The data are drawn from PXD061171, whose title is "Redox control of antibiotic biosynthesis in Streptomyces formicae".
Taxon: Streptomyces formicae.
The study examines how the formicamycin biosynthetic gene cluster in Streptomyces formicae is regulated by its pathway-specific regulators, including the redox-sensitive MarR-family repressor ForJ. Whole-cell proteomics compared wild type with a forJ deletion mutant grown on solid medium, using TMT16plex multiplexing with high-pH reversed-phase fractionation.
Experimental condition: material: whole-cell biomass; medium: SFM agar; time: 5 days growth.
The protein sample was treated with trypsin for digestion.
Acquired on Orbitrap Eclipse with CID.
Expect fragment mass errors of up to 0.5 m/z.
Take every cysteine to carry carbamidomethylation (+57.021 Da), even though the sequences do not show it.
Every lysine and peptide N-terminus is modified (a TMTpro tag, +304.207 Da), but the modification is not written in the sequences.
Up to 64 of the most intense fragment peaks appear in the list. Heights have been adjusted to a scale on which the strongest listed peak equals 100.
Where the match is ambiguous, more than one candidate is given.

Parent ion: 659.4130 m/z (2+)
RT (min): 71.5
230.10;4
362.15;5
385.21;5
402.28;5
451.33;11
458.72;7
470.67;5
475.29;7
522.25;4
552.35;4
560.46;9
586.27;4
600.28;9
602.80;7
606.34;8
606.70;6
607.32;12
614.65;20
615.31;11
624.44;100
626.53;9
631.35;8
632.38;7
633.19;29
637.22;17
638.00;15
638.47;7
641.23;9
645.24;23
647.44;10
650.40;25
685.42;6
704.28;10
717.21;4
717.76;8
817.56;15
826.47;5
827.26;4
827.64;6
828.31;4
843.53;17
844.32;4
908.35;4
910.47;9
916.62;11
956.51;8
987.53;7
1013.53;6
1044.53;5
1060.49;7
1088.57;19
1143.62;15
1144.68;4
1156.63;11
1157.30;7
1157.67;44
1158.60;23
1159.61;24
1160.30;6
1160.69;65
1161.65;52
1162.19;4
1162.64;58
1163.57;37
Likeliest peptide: GLGTALVAGVR
Conf.: 99%
Elemental formula: C52[13C]7H105N15[15N]2O16
Monoisotopic mass: 1316.8101 Da
Precursor mass error: +1.0 ppm
Intensity explained: 22%
Source protein: Histone acetyltransferase HPA2-related acetyltransferase (KY5_1381c, A0A291Q3X0)
Species: Streptomyces formicae
Precursor neutral mass: 1316.811 Da
Stretches of unproven order: G3-T4
Interpreted peaks: {"b1": 362.15, "y4": 402.28, "b2": 475.29, "y6": 614.65, "b4-H2O": 615.31, "b4": 633.19, "precursor-H2O²⁺": 650.40, "y7": 685.42, "b5": 704.28, "b6": 817.56, "y9-NH3": 826.47, "y9": 843.53, "b7": 916.62, "y10": 956.51, "b8": 987.53, "b9": 1044.53, "b10": 1143.62, "b10 isotope": 1144.68}